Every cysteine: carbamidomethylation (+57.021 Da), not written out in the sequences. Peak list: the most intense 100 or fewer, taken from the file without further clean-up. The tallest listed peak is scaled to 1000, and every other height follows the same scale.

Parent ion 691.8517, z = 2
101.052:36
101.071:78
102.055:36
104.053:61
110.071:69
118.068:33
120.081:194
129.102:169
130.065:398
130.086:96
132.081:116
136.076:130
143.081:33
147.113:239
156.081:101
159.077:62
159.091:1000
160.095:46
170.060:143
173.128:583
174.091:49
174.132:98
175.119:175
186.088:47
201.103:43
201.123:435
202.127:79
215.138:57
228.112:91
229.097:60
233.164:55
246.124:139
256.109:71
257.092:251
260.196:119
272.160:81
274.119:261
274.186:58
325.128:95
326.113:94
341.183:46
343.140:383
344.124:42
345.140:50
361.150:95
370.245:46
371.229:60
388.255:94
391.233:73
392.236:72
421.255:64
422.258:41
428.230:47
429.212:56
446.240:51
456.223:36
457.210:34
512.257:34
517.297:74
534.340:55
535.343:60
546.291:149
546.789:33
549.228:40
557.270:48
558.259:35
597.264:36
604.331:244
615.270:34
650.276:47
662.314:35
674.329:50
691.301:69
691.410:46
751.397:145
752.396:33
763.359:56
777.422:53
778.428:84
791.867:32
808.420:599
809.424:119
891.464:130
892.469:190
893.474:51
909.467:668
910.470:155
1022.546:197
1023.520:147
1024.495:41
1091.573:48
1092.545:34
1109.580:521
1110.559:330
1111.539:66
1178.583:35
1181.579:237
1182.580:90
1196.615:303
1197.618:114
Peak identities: 147.113 = y1 +K, 260.196 = y2 +I, 388.255 = y3 +Q, 517.297 = y4 +E, 604.331 = y5 +S, 751.397 = y6 +F, 808.420 = y7 +G, 909.467 = y8 +T, 1022.546 = y9 +L, 1109.580 = y10 +S, 1196.615 = y11 +S, 274.119 = b2 +WS, 361.150 = b3 +S, 129.102 = y1-H2O, 130.086 = y1-NH3, 370.245 = y3-H2O, 371.229 = y3-NH3, 891.464 = y8-H2O, 1091.573 = y10-H2O, 546.291 = y10-H2O(2+), 256.109 = b2-H2O, 343.140 = b3-H2O, 456.223 = b4-H2O, 557.270 = b5-H2O, 246.124 = a2, 159.077 = int(TG), 173.128 = int(SL-CO), 201.123 = int(SL), 215.138 = int(LT), 272.160 = int(LTG), 345.140 = int(SEQ), 101.071 = imm. Q, 102.055 = imm. E, 120.081 = imm. F, 159.091 = imm. W, 160.095 = imm. W+i, 174.132 = int(SL-CO)+i, 202.127 = int(SL)+i, 546.789 = y10-H2O(2+)+i, 752.396 = y6+i, 809.424 = y7+i, 910.470 = y8+i, 1197.618 = y11+i
Matches:
1. WSSLTGFSEQIK 99%
Elemental formula: C63H95N15O20
Precursor error: +0.8 ppm
Bond coverage: 11 of 11
Neutral mass: 1381.689 Da
Order not shown by the fragments: none

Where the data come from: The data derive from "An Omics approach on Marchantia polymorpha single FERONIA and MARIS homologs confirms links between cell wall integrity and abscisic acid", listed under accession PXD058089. Sample source (organism): Marchantia polymorpha. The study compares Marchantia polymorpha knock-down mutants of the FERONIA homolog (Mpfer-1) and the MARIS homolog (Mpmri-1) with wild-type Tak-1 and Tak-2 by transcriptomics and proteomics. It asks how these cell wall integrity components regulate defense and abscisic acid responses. The sample: run type: fraction series; material: thallus with rhizoids; pooled conditions: Tak-1, Tak-2, Mpfer-1, Mpmri-1; extract: strong cation exchange fractionation; fraction: SCX fraction 8. Proteolysis was carried out with trypsin. Fragmentation by HCD; spectra measured on Q Exactive Plus.